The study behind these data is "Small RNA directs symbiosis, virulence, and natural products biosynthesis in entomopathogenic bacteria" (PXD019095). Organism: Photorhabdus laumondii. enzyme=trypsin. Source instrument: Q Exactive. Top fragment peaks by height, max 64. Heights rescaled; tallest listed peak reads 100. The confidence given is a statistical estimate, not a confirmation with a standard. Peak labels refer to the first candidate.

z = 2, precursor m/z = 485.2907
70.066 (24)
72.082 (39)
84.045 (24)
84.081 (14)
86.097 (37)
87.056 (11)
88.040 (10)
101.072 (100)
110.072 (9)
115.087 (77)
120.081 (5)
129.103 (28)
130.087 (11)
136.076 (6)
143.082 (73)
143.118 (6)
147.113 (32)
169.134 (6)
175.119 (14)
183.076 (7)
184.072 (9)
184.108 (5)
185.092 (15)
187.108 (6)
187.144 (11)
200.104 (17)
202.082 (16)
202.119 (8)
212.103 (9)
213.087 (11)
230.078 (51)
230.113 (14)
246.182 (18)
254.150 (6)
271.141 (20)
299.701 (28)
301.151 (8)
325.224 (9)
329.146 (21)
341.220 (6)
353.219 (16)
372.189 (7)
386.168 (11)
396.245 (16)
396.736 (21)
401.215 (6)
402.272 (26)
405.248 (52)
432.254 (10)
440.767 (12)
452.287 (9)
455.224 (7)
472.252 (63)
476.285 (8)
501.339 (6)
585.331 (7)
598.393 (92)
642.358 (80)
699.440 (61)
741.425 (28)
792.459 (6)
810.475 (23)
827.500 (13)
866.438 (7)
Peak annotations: 147.113 (y1); 246.182 (y2); 402.272 (y4); 501.339 (y5); 598.393 (y6); 299.701 (y6^2+); 699.440 (y7); 827.500 (y8); 143.082 (b2); 271.141 (b3); 372.189 (b4); 129.103 (y1-18); 130.087 (y1-17); 341.220 (y7-18^2+); 810.475 (y8-17); 405.248 (y8-18^2+); 440.767 (y9-18^2+); 115.087 (a2); 476.285 (p-18^2+); 200.104 (internal AQ); 202.119 (internal QT-28); 212.103 (internal QT-18); 230.113 (internal QT); 254.150 (internal PVG); 301.151 (internal AQT); 353.219 (internal PVGV); 452.287 (internal PVGVV); 70.066 (imm. P); 72.082 (imm. V); 84.045 (imm. Q-17); 84.081 (imm. K-17); 101.072 (imm. Q)
Candidate sequences: {"AAQTPVGVVK": 0.99}
Calculated mass: 968.5655 Da; Intensity explained: 63%; Bonds covered: 7 of 9; Protein: Precorrin-3B C(17)-methyltransferase (GPY51_10610, A0A6L9JIR7); Position in protein: 182-191; Precursor neutral mass: 968.567 Da; Order taken from the database: G7-V8
Likely also present: NDVGIPAER (2+), giving 175.119 (y1); 230.078 (b2); 329.146 (b3); 386.168 (b4); 472.252 (y4); 585.331 (y5); 642.358 (y6); 741.425 (y7)